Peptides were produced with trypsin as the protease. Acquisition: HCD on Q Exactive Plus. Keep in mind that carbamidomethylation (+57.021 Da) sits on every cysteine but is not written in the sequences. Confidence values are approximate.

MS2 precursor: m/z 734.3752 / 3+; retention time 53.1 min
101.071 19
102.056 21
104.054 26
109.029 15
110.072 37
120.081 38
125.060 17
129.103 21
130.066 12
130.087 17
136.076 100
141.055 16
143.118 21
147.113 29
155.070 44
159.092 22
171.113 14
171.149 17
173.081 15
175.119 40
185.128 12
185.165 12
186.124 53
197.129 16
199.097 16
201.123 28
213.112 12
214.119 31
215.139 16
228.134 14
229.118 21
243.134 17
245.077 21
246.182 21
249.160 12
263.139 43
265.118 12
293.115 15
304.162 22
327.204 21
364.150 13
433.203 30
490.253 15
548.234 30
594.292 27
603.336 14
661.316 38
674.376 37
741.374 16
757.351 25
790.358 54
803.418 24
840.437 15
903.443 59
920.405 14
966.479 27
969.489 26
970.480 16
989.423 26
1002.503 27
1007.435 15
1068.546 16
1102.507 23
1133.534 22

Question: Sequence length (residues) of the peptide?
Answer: 19 amino acid residues.

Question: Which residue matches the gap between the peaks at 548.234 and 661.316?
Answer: For a gap of 113.082, the match is leucine or isoleucine (L/I), with residue mass 113.084.

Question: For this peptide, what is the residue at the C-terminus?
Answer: R = arginine.

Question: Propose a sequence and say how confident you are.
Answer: VVQLGDEVEVMVLEIDEER
Probability correct: 99%

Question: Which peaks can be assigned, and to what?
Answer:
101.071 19 immonium Q
102.056 21 immonium E
104.054 26 immonium M
109.029 15 n/a
110.072 37 n/a
120.081 38 n/a
125.060 17 n/a
129.103 21 n/a
130.066 12 n/a
130.087 17 n/a
136.076 100 n/a
141.055 16 n/a
143.118 21 n/a
147.113 29 n/a
155.070 44 n/a
159.092 22 n/a
171.113 14 n/a
171.149 17 a2
173.081 15 n/a
175.119 40 y1
185.128 12 n/a
185.165 12 n/a
186.124 53 n/a
197.129 16 n/a
199.097 16 n/a
201.123 28 n/a
213.112 12 n/a
214.119 31 n/a
215.139 16 n/a
228.134 14 n/a
229.118 21 n/a
243.134 17 n/a
245.077 21 n/a
246.182 21 n/a
249.160 12 n/a
263.139 43 n/a
265.118 12 n/a
293.115 15 n/a
304.162 22 y2
327.204 21 b3
364.150 13 n/a
433.203 30 y3
490.253 15 n/a
548.234 30 y4
594.292 27 n/a
603.336 14 n/a
661.316 38 y5
674.376 37 n/a
741.374 16 b7
757.351 25 n/a
790.358 54 y6
803.418 24 n/a
840.437 15 b8
903.443 59 y7
920.405 14 n/a
966.479 27 n/a
969.489 26 b9
970.480 16 n/a
989.423 26 n/a
1002.503 27 y8
1007.435 15 n/a
1068.546 16 b10
1102.507 23 n/a
1133.534 22 y9

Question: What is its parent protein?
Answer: 30S ribosomal protein S1 (rpsA, A0A177MB52, Methylomonas methanica), residues 321 to 339; it is shared, with other genes numbering 2.